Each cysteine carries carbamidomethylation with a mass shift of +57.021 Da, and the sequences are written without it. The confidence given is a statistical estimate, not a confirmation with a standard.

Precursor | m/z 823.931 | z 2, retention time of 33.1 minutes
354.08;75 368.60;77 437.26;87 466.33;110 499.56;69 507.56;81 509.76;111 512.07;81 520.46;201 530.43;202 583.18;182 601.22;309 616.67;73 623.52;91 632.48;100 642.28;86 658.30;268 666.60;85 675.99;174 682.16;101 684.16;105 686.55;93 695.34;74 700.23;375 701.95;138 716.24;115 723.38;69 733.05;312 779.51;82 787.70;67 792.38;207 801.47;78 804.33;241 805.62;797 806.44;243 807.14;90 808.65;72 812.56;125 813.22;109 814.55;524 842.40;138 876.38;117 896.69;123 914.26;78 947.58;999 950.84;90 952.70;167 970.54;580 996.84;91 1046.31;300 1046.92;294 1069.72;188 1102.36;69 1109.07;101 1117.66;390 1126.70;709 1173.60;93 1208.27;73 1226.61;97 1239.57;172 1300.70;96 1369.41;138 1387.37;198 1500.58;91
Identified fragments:
512.07 b5-H2O
530.43 b5
583.18 b6-H2O
601.22 b6
632.48 y6
682.16 b7-H2O
700.23 b7
733.05 y7
813.22 b8
814.55 precursor-H2O++
914.26 b9
947.58 y9
1102.36 b11
1117.66 y11
1500.58 b15
Peptide call: EGDEVAVITTSEGVIK
Match confidence: 99%
Other possibilities: none
Modified residues: none
Elemental formula: C70H119N17O28
Theoretical neutral mass: 1645.8410 Da
Share of listed intensity explained: 33%
Backbone bonds with an ion: 8 of 15
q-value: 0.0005
Organism: Anaerotignum neopropionicum
Order not fixed by the main ion series: E1-V5, E12-I15

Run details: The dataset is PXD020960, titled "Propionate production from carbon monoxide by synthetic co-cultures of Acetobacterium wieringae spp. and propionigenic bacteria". The study covers Acetobacterium wieringae and Anaerotignum neopropionicum DSM 3847. Sample conditions: strain: Acetobacterium wieringae strain JM + Anaerotignum neopropionicum DSM 3847; material: cell pellet; treatment: carbon monoxide with 20 mM acetate; medium: basal medium with 1 mM formate, 0.1 g/L yeast extract, 20 mM acetate, CO/N2/CO2 (50:30:20) headspace; time: day 15; extract: SDS lysate, in-gel trypsin digest; fraction: gel slice 3. Peptides were generated by digestion with trypsin. Mass spectrometer LTQ Orbitrap, fragmentation CID. Fragment masses are of low resolution, good to about 0.5 m/z.